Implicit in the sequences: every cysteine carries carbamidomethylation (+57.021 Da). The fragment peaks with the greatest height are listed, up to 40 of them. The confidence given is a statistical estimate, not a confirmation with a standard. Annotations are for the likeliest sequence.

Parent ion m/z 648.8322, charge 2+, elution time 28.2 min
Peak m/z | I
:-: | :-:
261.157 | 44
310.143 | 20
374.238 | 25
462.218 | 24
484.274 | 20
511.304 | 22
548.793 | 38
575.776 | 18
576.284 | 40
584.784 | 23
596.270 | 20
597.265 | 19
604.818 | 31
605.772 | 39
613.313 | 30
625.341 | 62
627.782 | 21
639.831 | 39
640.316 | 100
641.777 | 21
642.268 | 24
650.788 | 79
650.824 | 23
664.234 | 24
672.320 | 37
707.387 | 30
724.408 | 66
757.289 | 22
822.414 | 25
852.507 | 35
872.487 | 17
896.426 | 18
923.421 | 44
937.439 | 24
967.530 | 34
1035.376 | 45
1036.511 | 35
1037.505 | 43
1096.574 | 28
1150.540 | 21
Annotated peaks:
m/z 261.16: y2 +NK
m/z 374.24: y3 +I
m/z 511.30: y4 +H
m/z 625.34: y5 +N
m/z 724.41: y6 +V
m/z 852.51: y7 +K
m/z 967.53: y8 +D
m/z 484.27: y8++
m/z 1096.57: y9 +E
m/z 548.79: y9++
m/z 613.31: y10++ +E
m/z 672.32: b6
m/z 923.42: b8 +NH
m/z 462.22: b8++
m/z 1036.51: b9 +I
m/z 1150.54: b10 +N
m/z 575.78: b10++
m/z 707.39: y6-NH3
m/z 639.83: prec-H2O++
m/z 640.32: prec-NH3++
Match: AEEDKVNHINK
Assignment confidence: 50%
Next best: AEEDKVNHLNK [50%]
Neutral mass: 1295.650 Da

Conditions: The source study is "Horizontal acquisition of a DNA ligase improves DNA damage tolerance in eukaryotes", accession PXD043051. Sample: Adineta vaga. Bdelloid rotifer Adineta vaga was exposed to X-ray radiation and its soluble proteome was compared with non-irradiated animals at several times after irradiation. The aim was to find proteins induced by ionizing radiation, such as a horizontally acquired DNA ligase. Recorded for this sample: material: whole animal soluble protein extract. The proteins were cleaved with trypsin. Mass spectrometer: timsTOF Pro.